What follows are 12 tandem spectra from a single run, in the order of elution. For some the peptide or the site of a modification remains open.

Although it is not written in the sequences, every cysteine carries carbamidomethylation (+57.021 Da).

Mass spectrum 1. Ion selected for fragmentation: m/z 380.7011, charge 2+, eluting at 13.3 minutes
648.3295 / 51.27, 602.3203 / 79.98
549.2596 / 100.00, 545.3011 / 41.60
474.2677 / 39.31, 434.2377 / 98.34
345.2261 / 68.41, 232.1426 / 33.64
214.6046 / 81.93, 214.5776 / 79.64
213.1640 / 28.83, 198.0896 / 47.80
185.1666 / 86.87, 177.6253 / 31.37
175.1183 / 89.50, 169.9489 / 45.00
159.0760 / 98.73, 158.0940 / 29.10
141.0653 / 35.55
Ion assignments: y1+ (175.1183) | y2+ (232.1426) | y3+ (345.2261) | y4+ (474.2677) | y5+ (545.3011) | y6+ (602.3203) | b2+ (159.0760) | y1-NH3+ (158.0940) | b2-H2O+ (141.0653) | b3-H2O+ (198.0896)
Leading candidate: ASGAEIGR, very strong, 99%
Protein match: DNA-directed RNA polymerase subunit alpha (rpoA, P9WGZ1) | Organism: Mycobacterium tuberculosis | Measured neutral mass: 759.388 Da | Order taken from the database: A1-S2

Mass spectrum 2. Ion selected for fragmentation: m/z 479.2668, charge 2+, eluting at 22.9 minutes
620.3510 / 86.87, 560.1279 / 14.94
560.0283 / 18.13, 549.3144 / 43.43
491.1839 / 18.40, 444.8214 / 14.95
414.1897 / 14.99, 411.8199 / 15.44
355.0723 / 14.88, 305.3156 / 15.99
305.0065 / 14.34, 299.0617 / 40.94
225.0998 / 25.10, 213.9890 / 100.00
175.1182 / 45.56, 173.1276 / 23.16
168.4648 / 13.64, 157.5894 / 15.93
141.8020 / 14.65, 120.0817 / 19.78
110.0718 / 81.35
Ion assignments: y1+ (175.1182) | y4+ (549.3144) | y5+ (620.3510) | a2+ (173.1276) | int. SH (225.0998) | imm(H) (110.0718) | imm(F) (120.0817)
Leading candidate: ISHAFNLR, strong, 90%
Protein match: Phenolphthiocerol/phthiocerol polyketide synthase subunit E (ppsE, P9WQE1) | Organism: Mycobacterium tuberculosis | Measured neutral mass: 956.519 Da | Order taken from the database: I1-H3, F5-L7

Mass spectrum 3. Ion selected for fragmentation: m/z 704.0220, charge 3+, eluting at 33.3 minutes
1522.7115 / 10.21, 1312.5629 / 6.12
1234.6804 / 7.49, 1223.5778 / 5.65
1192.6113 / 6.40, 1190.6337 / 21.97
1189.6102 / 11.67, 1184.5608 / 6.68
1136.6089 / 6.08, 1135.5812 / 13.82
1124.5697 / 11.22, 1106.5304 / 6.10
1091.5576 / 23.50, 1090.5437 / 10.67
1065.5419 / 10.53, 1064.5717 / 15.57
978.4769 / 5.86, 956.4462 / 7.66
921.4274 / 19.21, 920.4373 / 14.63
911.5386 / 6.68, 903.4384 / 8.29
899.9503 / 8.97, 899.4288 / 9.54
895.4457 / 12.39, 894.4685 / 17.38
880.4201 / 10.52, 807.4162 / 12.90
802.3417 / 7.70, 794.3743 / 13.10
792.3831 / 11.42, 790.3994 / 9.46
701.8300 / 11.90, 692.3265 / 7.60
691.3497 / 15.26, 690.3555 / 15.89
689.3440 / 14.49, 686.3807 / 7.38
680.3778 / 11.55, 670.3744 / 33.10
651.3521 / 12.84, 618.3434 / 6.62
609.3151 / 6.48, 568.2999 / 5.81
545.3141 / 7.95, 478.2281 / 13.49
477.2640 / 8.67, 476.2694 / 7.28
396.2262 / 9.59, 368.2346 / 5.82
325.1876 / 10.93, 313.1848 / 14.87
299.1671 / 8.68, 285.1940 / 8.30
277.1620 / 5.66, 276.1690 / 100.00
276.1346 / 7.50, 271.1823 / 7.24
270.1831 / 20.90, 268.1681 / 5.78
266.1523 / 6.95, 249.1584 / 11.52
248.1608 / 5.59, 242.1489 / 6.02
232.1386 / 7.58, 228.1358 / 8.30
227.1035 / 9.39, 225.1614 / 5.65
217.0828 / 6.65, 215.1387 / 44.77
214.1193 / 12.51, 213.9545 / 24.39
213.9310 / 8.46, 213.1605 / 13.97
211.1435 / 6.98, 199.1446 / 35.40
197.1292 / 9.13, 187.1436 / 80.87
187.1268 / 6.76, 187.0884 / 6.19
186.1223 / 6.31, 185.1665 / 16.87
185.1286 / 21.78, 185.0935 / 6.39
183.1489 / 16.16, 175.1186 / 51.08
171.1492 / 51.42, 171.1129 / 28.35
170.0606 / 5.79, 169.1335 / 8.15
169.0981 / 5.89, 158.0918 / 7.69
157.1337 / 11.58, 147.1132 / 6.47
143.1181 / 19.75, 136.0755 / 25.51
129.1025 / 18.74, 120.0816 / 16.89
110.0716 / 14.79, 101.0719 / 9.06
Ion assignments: y1+ (175.1186) | y2+ (276.1690) | y4+ (478.2281) | y6+ (692.3265) | y13++ (701.8300) | y15++ (794.3743) | y17++ (899.4288) | y18++ (956.4462) | b2+ (199.1446) | b3+ (313.1848) | y1-NH3+ (158.0918) | a2+ (171.1492) | a3+ (285.1940) | int. PLG (268.1681) | int. NPL (325.1876) | int. PLGQ (396.2262) | imm(Q) (101.0719)
Leading candidate: VVNPLGQPIDGRGDVDSDTR, strong, 90%
Protein match: ATP synthase subunit alpha (atpA, P9WPU7) | Organism: Mycobacterium tuberculosis | Measured neutral mass: 2109.044 Da | Order taken from the database: P4-L5, G6-Q7, P8-D14, V15-D16, S17-D18

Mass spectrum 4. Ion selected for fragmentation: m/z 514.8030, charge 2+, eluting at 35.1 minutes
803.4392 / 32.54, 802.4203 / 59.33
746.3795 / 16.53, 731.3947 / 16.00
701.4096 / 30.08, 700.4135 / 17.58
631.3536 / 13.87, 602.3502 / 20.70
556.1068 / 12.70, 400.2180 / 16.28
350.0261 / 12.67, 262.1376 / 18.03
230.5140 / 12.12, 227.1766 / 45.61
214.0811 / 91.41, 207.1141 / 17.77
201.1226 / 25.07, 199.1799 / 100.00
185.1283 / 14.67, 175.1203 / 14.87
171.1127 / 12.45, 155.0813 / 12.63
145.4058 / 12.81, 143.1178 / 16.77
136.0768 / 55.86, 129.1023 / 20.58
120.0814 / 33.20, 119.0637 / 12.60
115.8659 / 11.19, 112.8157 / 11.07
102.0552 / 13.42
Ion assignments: y2+ (262.1376) | y6+ (602.3502) | y7+ (731.3947) | y8+ (802.4203) | b2+ (227.1766) | y1-H2O+ (129.1023) | a2+ (199.1799) | imm(E) (102.0552)
Leading candidate: LLAEGGLIDK, strong, 90%
Measured neutral mass: 1027.591 Da | Order taken from the database: G5-I8, D9-K10

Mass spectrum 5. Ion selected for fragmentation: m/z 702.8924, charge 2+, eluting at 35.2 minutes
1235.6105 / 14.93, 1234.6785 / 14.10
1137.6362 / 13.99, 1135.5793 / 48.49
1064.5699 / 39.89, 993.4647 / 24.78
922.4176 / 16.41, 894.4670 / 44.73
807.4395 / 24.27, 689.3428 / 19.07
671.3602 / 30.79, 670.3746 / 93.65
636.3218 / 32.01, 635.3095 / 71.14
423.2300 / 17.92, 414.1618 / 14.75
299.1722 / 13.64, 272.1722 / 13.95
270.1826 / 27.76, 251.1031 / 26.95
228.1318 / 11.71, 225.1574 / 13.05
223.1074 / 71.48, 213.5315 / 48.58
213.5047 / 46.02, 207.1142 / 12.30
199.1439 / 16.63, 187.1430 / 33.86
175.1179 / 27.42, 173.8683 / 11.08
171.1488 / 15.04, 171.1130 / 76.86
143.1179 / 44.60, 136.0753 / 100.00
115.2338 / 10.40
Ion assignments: y1+ (175.1179) | y6+ (670.3746) | y7+ (807.4395) | y8+ (894.4670) | y10+ (1064.5699) | y12+ (1234.6785) | b2+ (171.1130) | b3+ (270.1826) | a2+ (143.1179)
Leading candidate: AVVAGLSHPMGPLR, very strong, 99%
Protein match: 3-hydroxybutyryl-CoA dehydrogenase (fadB2, P9WNP7) | Organism: Mycobacterium tuberculosis | Measured neutral mass: 1403.770 Da | Order taken from the database: A1-V2, G5-L6, P9-L13

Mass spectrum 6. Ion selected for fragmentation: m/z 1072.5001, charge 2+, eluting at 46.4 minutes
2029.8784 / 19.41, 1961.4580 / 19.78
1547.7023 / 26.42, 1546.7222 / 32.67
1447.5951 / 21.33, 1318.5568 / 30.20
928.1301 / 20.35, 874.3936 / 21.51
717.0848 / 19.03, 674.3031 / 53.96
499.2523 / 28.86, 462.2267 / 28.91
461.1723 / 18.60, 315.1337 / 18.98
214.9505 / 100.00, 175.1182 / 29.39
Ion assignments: y1+ (175.1182) | y4+ (462.2267) | y6+ (674.3031) | y8+ (874.3936) | y12+ (1318.5568) | y13+ (1447.5951) | b6+ (499.2523)
Leading candidate: AAGADIVVECGNIAEPDTADR, strong, 90%
Protein match: Mycocerosate synthase (mas, A0ABD4Q2W2) | Organism: Mycobacterium tuberculosis | Measured neutral mass: 2142.986 Da | Order taken from the database: A1-I6, C10-I13, A14-E15, P16-D17, T18-D20

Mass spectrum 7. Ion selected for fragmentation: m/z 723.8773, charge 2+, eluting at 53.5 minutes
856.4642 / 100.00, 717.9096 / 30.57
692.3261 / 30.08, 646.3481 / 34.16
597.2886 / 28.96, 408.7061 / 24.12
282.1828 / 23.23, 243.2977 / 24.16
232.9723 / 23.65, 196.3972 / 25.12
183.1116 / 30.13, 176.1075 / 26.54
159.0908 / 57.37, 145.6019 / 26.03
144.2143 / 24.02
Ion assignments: y6+ (646.3481) | y8+ (856.4642) | int. PIVGDD (597.2886)
Leading candidate: FTDAGVPIVGDDIK, weak, 60%
Measured neutral mass: 1445.740 Da

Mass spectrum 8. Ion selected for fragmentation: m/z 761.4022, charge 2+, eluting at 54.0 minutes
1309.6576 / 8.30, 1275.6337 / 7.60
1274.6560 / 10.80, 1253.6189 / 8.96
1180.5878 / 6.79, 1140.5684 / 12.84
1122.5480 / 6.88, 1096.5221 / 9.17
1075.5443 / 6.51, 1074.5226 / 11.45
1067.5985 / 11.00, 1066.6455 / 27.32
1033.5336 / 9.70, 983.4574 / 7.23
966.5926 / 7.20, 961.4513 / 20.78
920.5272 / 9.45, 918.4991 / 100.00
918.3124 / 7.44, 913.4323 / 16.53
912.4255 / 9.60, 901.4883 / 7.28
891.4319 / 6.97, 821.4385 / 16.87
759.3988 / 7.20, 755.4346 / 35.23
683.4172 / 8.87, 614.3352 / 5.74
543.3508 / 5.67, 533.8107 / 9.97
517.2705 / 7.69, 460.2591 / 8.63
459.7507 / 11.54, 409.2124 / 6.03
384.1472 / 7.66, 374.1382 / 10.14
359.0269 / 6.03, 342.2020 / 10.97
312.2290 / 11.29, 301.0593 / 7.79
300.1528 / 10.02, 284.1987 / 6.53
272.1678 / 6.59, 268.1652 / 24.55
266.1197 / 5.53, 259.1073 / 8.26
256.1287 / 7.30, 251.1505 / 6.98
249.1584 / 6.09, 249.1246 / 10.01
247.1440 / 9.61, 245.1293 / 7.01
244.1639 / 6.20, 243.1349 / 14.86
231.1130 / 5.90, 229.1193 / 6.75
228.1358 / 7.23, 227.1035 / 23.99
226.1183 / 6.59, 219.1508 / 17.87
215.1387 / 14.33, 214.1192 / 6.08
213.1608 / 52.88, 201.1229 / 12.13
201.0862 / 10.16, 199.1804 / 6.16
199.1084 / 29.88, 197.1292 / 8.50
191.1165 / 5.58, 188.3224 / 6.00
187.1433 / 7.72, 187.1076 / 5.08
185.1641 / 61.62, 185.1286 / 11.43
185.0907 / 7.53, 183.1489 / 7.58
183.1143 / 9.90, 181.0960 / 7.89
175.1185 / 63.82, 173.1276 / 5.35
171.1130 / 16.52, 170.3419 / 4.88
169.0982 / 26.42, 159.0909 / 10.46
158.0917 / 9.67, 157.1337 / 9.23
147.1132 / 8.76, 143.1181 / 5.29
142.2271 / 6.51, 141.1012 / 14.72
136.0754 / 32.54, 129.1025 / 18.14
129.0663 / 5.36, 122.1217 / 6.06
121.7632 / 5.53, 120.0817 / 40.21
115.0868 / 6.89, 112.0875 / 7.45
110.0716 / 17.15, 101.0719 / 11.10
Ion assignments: y1+ (175.1185) | y3+ (409.2124) | y7+ (821.4385) | y8+ (918.4991) | y8++ (459.7507) | y9+ (1033.5336) | y9++ (517.2705) | y10+ (1180.5878) | y11+ (1309.6576) | b2+ (213.1608) | b3+ (342.2020) | y1-NH3+ (158.0917) | y8-NH3+ (901.4883) | a2+ (185.1641) | int. PTT (300.1528) | imm(R-NH3) (112.0875) | imm(F) (120.0817) | imm(Y) (136.0754)
Leading candidate: VIEFDPPTTLAYR, very strong, 99%
Measured neutral mass: 1520.790 Da | Order taken from the database: V1-I2, P7-L10, A11-Y12

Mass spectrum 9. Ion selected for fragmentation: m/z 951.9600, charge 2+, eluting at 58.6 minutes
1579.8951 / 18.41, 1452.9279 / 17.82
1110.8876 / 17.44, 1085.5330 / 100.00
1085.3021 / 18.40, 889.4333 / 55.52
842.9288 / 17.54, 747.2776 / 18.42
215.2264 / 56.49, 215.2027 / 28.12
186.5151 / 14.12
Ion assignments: y8+ (889.4333) | y10+ (1085.5330)
Leading candidate: FADQDQIPVPPGWGGYR, weak, 60%
Measured neutral mass: 1901.905 Da

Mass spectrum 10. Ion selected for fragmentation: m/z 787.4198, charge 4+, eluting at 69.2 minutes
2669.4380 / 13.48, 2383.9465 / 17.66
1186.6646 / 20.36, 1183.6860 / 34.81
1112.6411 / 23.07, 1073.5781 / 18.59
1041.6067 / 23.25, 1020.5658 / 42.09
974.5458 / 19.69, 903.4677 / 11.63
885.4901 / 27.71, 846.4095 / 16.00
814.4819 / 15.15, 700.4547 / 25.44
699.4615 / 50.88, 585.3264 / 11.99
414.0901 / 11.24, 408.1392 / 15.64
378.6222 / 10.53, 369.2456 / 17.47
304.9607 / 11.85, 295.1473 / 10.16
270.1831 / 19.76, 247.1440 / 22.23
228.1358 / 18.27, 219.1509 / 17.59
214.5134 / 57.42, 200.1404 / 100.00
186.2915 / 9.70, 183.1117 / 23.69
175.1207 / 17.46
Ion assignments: y1+ (175.1207) | y6+ (699.4615) | y7+ (814.4819) | y10+ (1041.6067) | y11+ (1112.6411) | y12+ (1183.6860) | b2+ (228.1358) | a2+ (200.1404) | int. YED (408.1392)
Leading candidate: NLPAGHGLNAQTGVYEDLLAAGVADPVKVTR, weak, 60%
Measured neutral mass: 3145.650 Da

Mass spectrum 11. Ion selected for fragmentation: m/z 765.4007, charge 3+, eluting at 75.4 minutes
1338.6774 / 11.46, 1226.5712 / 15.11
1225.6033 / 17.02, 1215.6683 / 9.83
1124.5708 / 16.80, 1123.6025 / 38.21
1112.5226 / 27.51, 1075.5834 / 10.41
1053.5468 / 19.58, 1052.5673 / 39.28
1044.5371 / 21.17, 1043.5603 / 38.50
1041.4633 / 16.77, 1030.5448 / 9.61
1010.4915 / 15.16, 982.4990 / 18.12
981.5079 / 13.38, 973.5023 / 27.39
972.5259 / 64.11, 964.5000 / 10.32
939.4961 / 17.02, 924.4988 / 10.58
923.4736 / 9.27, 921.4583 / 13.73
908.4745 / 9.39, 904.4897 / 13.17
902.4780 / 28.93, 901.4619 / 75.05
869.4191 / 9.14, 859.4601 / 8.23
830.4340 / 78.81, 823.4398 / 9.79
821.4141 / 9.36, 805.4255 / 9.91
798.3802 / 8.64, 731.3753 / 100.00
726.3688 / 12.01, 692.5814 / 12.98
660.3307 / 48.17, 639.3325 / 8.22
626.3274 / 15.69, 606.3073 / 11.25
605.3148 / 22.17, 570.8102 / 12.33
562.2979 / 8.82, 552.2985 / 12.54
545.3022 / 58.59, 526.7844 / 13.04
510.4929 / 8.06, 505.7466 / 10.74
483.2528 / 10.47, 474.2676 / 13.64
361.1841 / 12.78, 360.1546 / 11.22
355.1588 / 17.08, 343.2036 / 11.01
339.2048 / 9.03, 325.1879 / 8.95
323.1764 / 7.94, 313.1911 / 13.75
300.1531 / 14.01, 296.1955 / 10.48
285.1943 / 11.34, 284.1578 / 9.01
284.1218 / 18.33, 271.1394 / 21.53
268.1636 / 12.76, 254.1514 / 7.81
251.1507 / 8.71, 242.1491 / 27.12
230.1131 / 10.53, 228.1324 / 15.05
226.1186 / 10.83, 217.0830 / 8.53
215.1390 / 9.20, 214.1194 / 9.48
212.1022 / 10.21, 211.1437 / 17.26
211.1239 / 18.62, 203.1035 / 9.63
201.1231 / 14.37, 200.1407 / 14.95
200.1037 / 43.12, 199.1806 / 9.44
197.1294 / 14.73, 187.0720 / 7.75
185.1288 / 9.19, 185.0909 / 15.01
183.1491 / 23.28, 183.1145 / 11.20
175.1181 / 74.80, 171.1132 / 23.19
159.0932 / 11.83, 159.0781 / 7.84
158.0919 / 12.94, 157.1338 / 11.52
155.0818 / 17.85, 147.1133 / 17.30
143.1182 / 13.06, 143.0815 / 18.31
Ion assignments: y1+ (175.1181) | y3+ (361.1841) | y4+ (474.2676) | y5+ (545.3022) | y6+ (660.3307) | y7+ (731.3753) | y8+ (830.4340) | y9+ (901.4619) | y10+ (972.5259) | y11+ (1043.5603) | b2+ (211.1437) | b3+ (268.1636) | b5+ (552.2985) | b8+ (823.4398) | b9+ (924.4988) | b10+ (981.5079) | b11+ (1052.5673) | b11++ (526.7844) | b12+ (1123.6025) | b12++ (562.2979) | b13++ (626.3274) | y1-NH3+ (158.0919) | y13-NH3+ (1225.6033) | b8-H2O+ (805.4255) | a2+ (183.1491) | int. AA (143.0815) | int. AV-CO (143.1182) | int. PG (155.0818) | int. AL-CO (157.1338) | int. SA (159.0781) | int. AV (171.1132) | int. LS-H2O (183.1145) | int. AL (185.1288) | int. AD (187.0720) | int. AQ (200.1037) | int. LS (201.1231) | int. ATG-H2O (212.1022) | int. AAA (214.1194) | int. ATG (230.1131) | int. AAV (242.1491) | int. HL (251.1507) | int. AAQ (271.1394) | int. DAL (300.1531)
Leading candidate: LPGFHLSATGAAQAAAVADALADR, very strong, 99%
Protein match: Uncharacterized protein Rv0525 (Rv0525, O06391) | Organism: Mycobacterium tuberculosis | Measured neutral mass: 2293.180 Da | Order taken from the database: L1-P2, F4-H5, L6-A8, A22-D23

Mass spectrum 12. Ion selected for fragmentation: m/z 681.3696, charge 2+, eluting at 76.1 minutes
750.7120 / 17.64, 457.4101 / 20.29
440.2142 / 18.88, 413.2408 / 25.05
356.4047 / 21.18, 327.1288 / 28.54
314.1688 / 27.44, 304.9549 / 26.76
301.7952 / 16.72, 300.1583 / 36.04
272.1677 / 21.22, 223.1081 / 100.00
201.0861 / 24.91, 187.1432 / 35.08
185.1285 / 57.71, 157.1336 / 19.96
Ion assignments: y2+ (223.1081) | b2+ (185.1285) | b3+ (314.1688) | b4+ (413.2408) | a2+ (157.1336) | int. AE (201.0861)
Leading candidate: IAEVLGVDAASLFG, strong, 90%
Protein match: Putative threonylcarbamoyl-AMP synthase (Rv1301, P9WGC9) | Organism: Mycobacterium tuberculosis | Measured neutral mass: 1360.725 Da | Order taken from the database: I1-A2, L5-L12, F13-G14

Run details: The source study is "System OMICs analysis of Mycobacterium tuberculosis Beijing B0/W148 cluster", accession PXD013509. Taxonomy: Mycobacterium tuberculosis. Proteogenomic and multi-omics characterisation of Mycobacterium tuberculosis strain RUS_B0, a representative of the Beijing B0/W148 cluster, compared with reference strain H37Rv. Label-free proteomics of cultured cells was combined with genome and RNA-seq data to find expression differences, correct gene start sites and identify new genes; the H37Rv proteome came from a separate dataset. Experimental condition: material: cells; medium: Middlebrook 7H9 with OADC; extract: whole-cell lysate, in-gel trypsin digest. Peptides were generated by digestion with trypsin. Acquired on Q Exactive.